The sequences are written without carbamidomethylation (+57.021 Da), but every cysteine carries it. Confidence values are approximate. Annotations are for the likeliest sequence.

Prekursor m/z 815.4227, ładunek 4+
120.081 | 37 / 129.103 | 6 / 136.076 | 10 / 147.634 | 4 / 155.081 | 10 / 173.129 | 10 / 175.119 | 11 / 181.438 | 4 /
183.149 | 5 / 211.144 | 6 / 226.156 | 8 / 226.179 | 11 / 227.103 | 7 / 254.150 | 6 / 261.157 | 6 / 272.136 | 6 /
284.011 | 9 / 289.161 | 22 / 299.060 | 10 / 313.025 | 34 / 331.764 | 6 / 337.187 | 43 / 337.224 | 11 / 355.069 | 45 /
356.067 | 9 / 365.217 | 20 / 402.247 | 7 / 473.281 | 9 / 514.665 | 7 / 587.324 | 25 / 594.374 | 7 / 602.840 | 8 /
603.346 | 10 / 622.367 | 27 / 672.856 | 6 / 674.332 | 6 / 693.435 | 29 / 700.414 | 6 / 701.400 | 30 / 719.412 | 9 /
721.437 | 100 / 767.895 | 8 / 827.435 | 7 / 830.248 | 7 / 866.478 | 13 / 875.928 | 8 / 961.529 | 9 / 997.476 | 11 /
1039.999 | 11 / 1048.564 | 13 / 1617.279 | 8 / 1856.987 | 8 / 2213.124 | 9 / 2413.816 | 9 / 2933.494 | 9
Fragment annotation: [(175.119, "y1"), (289.161, "y2"), (402.247, "y3"), (473.281, "y4"), (587.324, "y5"), (700.414, "y6"), (961.529, "y8"), (1048.564, "y9"), (622.367, "b6"), (721.437, "b7"), (272.136, "y2-NH3"), (602.840, "b12-H2O++"), (603.346, "b12-NH3++"), (594.374, "a6"), (254.150, "internal VPG"), (365.217, "internal VPPA"), (120.081, "Imm-F")]
Matches:
#1 RTVPPAVPGVTFLSGGQSEEEASFNLNAINR selected as M+1 (0.90)
Chemical formula: C142H225N41O47; Cleavages seen: 10 of 30; Protein: Fructose-bisphosphate aldolase C (ALDOC, P09972); Protein's organism: Homo sapiens

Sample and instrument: This one is from Homo sapiens. Protease: trypsin. Frag. method: HCD.